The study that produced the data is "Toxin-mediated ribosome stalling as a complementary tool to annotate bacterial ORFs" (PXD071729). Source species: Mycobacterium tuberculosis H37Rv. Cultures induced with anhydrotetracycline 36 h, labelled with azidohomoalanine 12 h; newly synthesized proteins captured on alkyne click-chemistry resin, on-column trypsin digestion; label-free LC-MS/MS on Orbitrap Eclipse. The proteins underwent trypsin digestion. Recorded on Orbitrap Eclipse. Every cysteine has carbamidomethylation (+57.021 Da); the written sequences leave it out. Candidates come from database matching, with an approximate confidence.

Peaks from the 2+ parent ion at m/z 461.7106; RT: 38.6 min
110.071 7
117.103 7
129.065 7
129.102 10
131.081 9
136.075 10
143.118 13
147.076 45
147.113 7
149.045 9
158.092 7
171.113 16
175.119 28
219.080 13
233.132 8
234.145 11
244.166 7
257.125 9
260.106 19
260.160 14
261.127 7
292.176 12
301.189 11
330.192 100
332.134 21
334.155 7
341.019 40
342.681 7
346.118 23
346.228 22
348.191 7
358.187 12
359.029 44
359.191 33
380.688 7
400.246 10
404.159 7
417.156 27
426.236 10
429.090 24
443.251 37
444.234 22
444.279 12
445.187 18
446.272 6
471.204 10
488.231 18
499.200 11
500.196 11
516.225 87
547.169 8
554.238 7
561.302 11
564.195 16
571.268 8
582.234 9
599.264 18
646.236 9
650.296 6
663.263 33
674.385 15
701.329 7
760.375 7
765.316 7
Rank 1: VCGQAM[Oxidation]IGA, confident
Mods: oxidation on M6; Formula: C36H63N11O13S2; Explained intensity: 32%; Bond coverage: 5 of 8; Neutral mass: 921.407 Da; Order not shown by the fragments: V1-C2, G3-Q4, G8-A9
Fragment annotation: 129.07 (y2-18), 147.08 (y2), 257.13 (int(GQA)), 260.11 (b2), 260.16 (y3), 346.12 (int(CGQ)), 404.16 (int(GQAM[Oxidation])), 417.16 (int(CGQA)), 445.19 (b4), 488.23 (a5), 499.20 (b5-17), 516.23 (b5), 599.26 (b6-64), 646.24 (b6-17), 663.26 (b6)